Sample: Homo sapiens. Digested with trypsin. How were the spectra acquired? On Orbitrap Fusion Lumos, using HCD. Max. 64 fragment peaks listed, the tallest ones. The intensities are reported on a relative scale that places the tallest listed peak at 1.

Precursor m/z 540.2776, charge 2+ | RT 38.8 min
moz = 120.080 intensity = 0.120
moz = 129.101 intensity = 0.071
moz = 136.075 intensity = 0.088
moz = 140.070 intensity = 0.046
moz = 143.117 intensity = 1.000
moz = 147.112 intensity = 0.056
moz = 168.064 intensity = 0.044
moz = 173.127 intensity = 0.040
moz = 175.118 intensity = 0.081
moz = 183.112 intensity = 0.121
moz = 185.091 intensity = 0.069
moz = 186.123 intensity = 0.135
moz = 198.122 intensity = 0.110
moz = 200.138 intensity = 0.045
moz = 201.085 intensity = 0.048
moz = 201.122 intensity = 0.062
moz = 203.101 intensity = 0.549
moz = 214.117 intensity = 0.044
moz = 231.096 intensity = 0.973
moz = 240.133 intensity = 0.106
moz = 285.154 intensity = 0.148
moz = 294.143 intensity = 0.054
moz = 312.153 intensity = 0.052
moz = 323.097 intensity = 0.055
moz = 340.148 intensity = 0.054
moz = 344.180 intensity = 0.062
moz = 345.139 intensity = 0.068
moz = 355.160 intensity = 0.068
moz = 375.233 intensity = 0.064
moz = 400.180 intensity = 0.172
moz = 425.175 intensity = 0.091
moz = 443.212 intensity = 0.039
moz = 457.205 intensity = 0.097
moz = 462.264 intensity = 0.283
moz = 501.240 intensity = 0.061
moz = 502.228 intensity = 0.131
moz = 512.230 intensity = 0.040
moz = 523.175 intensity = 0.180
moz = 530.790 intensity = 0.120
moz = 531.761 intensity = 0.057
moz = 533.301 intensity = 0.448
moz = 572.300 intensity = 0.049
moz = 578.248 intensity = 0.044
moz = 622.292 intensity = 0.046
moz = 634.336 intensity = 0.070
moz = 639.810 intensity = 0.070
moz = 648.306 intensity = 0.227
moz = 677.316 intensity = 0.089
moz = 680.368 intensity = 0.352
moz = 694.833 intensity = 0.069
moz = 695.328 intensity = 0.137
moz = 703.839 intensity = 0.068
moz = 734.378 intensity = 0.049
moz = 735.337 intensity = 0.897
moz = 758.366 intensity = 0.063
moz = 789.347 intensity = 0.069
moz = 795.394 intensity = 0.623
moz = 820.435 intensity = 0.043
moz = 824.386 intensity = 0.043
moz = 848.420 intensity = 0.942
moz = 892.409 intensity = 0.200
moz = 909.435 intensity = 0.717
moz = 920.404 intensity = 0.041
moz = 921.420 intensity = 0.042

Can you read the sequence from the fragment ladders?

The precursor appears at m/z 540.2776 with charge 2+; its neutral mass is 1078.541 Da.

In the y series, reading runs from the C-terminus and begins at water plus a proton (19.018):
y1 175.118: +156.100 = R
y3 375.233: +200.115 = tentatively L/I + S, or T + V, order unknown
y4 462.264: +87.031 = S
y5 533.301: +71.037 = A
y6 680.368: +147.067 = F
y7 795.394: +115.026 = D
y8 909.435: +114.041 = N
The whole peptide (MH+) lies 170.11 above the last y ion, matching L/I with the terminal +57.02

Reading the b ions from the N-terminus, with a proton (1.007) as the start:
b2 285.154: +284.147 = tentatively F + H, or Q + R, order unknown
b3 400.180: +115.026 = D

So far the sequence reads [+57.0215]-LNDFAS{200.115}R, with masses in place of the unread parts. Leu and Ile weigh the same, so both are written L.

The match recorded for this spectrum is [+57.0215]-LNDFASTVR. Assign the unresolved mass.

TV weighs 200.116, for the gap of 200.115.
Whole peptide: calculated 1078.541 Da, measured 1078.541.

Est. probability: 85%
Annotated peaks:
y1	175.118
y3	375.233
y4	462.264
y5	533.301
y6	680.368
y7	795.394
y8	909.435
b2	285.154
b3	400.180
y8-NH3	892.409
a1	143.117
precursor-NH3 2+	531.761
Imm-F	120.080